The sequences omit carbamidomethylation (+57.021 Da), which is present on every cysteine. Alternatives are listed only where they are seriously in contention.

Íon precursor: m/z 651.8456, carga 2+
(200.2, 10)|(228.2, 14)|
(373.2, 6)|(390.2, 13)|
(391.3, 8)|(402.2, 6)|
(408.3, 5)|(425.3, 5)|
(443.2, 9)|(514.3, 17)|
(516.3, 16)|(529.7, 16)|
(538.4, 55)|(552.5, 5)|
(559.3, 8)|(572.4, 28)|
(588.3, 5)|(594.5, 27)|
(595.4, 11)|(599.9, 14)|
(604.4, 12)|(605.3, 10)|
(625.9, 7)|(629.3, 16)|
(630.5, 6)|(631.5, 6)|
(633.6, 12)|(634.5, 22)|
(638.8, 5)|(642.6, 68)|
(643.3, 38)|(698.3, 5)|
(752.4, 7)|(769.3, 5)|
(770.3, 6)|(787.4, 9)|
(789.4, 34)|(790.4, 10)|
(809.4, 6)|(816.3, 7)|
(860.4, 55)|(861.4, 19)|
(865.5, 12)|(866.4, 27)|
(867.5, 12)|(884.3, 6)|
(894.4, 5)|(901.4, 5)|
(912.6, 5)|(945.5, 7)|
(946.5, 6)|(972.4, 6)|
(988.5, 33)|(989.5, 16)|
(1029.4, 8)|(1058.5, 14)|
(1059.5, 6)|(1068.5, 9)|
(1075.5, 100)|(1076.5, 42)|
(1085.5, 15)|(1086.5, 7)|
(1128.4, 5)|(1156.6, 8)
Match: NLSQACLNAIAK - 50%; or NLSQACLNALAK - 50%
Mass alone cannot separate the I and L versions.
Assigned peaks, taking the likeliest candidate: y10 (1075.5) | precursor-H2O++ (642.6) | y10++ (538.4) | y8 (860.4) | y10 isotope (1076.5) | y7 (789.4) | y9 (988.5) | y8 isotope (861.4) | b5 (514.3) | y5 (516.3) | y9 isotope (989.5) | y6 (629.3) | b10 (1085.5) | y10-NH3 (1058.5) | b2 (228.2) | y7 isotope (790.4) | a2 or y2-H2O (200.2) | b7 (787.4) | b10-NH3 (1068.5) | b4 (443.2) | b11 (1156.6) | b10 isotope (1086.5) | y4 (402.2) | b9 (972.4) | b7-NH3 (770.3) | b8-NH3 (884.3) | y10-NH3 isotope (1059.5) | y6 isotope (630.5) | b4-H2O (425.3) | b8 (901.4) | b7-H2O (769.3)

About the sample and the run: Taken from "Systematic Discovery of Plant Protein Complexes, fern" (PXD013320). Sample: Ceratopteris richardii. The sample: run type: fraction series; material: frond extract; extract: native extract, size exclusion chromatography. Proteins were proteolysed with trypsin. The instrument was Orbitrap Fusion. The fragment scans are low resolution (about ±0.5 m/z).